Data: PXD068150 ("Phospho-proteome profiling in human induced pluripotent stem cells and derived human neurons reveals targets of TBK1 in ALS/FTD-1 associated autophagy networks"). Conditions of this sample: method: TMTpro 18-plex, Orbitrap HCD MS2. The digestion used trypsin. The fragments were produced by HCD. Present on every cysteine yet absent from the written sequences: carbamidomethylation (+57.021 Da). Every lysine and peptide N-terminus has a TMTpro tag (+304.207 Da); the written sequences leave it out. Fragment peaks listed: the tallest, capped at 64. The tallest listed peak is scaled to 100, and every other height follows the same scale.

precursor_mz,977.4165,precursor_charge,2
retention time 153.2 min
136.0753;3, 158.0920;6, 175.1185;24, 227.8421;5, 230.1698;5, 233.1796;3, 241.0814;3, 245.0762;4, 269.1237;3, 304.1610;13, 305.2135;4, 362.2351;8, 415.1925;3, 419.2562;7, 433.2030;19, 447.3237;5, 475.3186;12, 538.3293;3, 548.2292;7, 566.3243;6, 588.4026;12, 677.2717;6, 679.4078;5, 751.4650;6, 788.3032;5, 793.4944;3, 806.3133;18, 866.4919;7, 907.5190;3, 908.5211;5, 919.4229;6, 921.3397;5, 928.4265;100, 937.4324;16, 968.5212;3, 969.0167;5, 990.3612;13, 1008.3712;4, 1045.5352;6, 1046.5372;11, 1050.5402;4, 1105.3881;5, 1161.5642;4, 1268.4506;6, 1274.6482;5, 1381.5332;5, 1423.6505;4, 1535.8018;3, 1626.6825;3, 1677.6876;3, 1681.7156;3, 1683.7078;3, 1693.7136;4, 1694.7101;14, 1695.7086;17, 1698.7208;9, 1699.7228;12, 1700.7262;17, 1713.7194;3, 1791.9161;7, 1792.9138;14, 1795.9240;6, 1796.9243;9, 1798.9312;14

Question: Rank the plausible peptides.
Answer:
  GLLYDS(ph)DEEDEER (confidence 99%)

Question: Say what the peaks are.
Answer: 136.0753 imm Y; 158.0920 y1-NH3; 175.1185 y1; 245.0762 int. DE; 304.1610 y2; 305.2135 whole tag; 362.2351 b1; 415.1925 y3-H2O; 433.2030 y3; 447.3237 a2; 475.3186 b2; 548.2292 y4; 588.4026 b3; 677.2717 y5; 751.4650 b4; 788.3032 y6-H2O; 806.3133 y6; 866.4919 b5; 921.3397 y7; 928.4265 precursor-H3PO4^2; 990.3612 y8-H3PO4; 1050.5402 b7-H3PO4; 1105.3881 y9-H3PO4; 1268.4506 y10-H3PO4; 1381.5332 y11-H3PO4; 1423.6505 b10-H3PO4

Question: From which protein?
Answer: DNA replication licensing factor MCM2 (MCM2, P49736), residues 134 to 146.

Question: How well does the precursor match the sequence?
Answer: Theoretical m/z 977.4179; mass error -1.5 ppm.